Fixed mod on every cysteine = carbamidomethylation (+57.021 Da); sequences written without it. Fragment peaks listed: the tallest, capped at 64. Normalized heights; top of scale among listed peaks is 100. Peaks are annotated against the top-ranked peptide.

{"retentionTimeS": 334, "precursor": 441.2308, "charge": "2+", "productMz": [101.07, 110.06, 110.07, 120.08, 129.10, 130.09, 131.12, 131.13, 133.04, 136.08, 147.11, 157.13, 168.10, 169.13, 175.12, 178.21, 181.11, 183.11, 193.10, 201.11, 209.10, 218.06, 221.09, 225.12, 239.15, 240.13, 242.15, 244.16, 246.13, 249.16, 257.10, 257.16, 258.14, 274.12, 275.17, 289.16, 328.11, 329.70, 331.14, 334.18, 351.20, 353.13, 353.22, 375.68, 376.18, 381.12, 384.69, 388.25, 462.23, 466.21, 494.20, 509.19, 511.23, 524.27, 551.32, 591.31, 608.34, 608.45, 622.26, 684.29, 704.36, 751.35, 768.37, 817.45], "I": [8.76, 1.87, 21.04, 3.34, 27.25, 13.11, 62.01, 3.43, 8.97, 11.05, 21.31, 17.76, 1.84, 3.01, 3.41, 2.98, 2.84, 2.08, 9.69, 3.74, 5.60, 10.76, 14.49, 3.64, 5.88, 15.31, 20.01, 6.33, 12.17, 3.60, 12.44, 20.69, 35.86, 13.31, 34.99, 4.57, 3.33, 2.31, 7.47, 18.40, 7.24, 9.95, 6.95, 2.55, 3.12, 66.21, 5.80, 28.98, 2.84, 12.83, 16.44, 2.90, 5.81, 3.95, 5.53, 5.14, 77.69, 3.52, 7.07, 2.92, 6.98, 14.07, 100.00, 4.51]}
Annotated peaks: y1 = 147.11, y2 = 275.17, y3 = 388.25, y4 = 551.32, y5 = 608.34, y6 = 768.37, y6 2+ = 384.69, b2 = 274.12, b3 = 331.14, b4 = 494.20, y1-H2O = 129.10, y1-NH3 = 130.09, y2-H2O = 257.16, y2-NH3 = 258.14, y5-NH3 = 591.31, y6-NH3 = 751.35, y6-NH3 2+ = 376.18, a2 = 246.13, a4 = 466.21, GY-CO internal = 193.10, CG internal = 218.06, GY internal = 221.09, LQ internal = 242.15, GYL internal = 334.18, CGY internal = 381.12, GYLQ internal = 462.23, imm(Q) = 101.07, imm(C(cam)) = 133.04, imm(Y) = 136.08
Candidate peptides:
1. LCGYLQK, 0.99
Mods: only the fixed ones | Chemical formula: C39H64N10O11S | Calculated monoisotopic mass: 880.4477 Da | Precursor mass error: -0.7 ppm | Explained intensity: 71% | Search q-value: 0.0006 | Stretches of unproven order: none

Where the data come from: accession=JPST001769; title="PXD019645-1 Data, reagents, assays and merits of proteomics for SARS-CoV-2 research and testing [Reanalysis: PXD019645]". The proteins underwent trypsin digestion. Acquisition instrument: Orbitrap Fusion Lumos.